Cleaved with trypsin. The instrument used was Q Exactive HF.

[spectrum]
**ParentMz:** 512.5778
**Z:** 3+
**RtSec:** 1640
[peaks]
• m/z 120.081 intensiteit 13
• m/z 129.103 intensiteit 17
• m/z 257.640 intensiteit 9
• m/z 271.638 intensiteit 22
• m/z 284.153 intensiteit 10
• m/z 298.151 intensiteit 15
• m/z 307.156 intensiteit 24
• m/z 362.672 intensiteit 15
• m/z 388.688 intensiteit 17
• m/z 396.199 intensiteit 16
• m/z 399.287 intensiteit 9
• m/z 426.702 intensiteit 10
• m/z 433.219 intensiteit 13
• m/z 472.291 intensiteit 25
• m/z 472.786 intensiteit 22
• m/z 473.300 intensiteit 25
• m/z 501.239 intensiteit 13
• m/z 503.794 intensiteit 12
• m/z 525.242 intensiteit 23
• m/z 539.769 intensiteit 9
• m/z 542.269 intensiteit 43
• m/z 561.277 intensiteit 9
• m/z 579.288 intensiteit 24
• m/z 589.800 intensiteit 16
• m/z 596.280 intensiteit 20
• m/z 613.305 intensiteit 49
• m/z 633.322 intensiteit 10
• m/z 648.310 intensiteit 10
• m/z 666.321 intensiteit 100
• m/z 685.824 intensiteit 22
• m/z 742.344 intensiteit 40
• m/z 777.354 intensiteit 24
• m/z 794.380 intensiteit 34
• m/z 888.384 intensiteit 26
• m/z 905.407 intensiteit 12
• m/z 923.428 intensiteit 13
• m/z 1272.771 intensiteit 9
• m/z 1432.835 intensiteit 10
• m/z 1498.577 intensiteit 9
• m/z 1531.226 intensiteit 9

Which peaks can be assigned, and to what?
ion	m/z
y4	579.288
y5	666.321
y6	794.380
y7	923.428
b4	542.269
b4^2	271.638
b5	613.305
b5^2	307.156
b6	742.344
b11^2	685.824
y3-17	433.219
y4-18	561.277
y5-18	648.310
y6-17	777.354
y6-18^2	388.688
y7-18	905.407
b3-17	396.199
b4-17	525.242
b5-17	596.280
b5-18^2	298.151
b6-18^2	362.672
b7-18^2	426.702
int. QSER	501.239
imm F	120.081

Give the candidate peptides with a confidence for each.
QRQEAEQSERQF
Assignment confidence: confident
Other contenders: none in contention

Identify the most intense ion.
The peak at m/z 666.321 is assigned to y5, which represents the last 5 residues (SERQF), charge 1+.

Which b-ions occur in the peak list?
b4, b5, b6 and b11.

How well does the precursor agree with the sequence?
The mass error is -0.6 ppm, as the calculated m/z is 512.5781.